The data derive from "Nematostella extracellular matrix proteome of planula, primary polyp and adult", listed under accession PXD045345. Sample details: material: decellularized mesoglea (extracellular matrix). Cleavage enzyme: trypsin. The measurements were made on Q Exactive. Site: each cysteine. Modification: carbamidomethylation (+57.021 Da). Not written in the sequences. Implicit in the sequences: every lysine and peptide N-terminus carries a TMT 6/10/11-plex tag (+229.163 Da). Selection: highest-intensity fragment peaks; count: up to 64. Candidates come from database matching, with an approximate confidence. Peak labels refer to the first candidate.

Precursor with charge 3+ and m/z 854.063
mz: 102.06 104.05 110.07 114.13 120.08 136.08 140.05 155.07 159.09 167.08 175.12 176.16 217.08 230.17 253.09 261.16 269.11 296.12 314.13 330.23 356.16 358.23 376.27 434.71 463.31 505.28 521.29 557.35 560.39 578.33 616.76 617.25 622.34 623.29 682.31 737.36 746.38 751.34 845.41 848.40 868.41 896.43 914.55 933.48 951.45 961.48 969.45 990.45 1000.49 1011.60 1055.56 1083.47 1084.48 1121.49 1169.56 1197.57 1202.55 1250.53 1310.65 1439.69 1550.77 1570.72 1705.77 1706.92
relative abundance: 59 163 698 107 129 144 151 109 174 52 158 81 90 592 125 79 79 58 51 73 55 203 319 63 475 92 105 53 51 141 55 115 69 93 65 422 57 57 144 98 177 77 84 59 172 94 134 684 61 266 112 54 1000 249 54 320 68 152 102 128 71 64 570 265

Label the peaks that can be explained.
102.06: immonium E; 104.05: immonium M; 110.07: immonium H; 136.08: immonium Y; 217.08: int(TD); 230.17: cleaved tag; 253.09: int(HD); 269.11: int(MH); 330.23: a1; 358.23: b1; 376.27: y1; 463.31: y2; 521.29: b2; 578.33: y3; 616.76: y8-H2O 2+; 617.25: y8-NH3 2+; 622.34: b3; 682.31: y9 2+; 737.36: b4; 868.41: b5; 951.45: b6-H2O; 969.45: b6; 990.45: y6; 1084.48: b7; 1121.49: y7; 1197.57: b8; 1250.53: y8; 1310.65: b9; 1439.69: b10

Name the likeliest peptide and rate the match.
QYTDMTDIIEMHDCDSK 0.99

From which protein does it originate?
Hemimethylated DNA-binding domain-containing protein (NEMVEDRAFT_v1g240973, A7RVI4), residues 108 to 124.

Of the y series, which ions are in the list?
y1, y2, y3, y6, y7, y8 and y9.